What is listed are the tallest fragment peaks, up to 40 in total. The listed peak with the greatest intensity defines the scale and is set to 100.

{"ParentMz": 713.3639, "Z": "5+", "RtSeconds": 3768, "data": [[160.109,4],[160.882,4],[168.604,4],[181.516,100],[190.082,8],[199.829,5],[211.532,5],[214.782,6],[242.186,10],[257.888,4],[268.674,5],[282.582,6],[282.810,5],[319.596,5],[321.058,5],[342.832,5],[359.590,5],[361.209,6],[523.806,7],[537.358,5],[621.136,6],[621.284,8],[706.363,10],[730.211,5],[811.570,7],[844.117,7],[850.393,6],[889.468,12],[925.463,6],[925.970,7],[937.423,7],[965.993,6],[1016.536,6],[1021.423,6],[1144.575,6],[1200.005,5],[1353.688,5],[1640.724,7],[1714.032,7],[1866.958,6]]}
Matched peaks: 621.284 [y(6)] | 850.393 [y(8) +TQ] | 937.423 [y(9) +S] | 242.186 [b(2) +IK]
Possible peptides:
1. IKPGAIEAHAEELAIVVHYEVQEVSTQSDGSQK 60%
2. none of these 40%
Observed mass: 3561.783 Da

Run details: The sample under study is from Chlamydomonas reinhardtii. Conditions of this sample: strain: CC-4422 (dhc1b-3, mt+); genotype: dhc1b-3 temperature-sensitive dynein-2 heavy chain mutant; material: cilia; treatment: 34 °C for 10 hours, in situ DSSO cross-linking; medium: Tris-acetate-phosphate (TAP); extract: DSSO cross-linked peptides, size exclusion chromatography fraction; fraction: SEC B2. Proteolysis was carried out with trypsin. Instrument | Orbitrap Eclipse.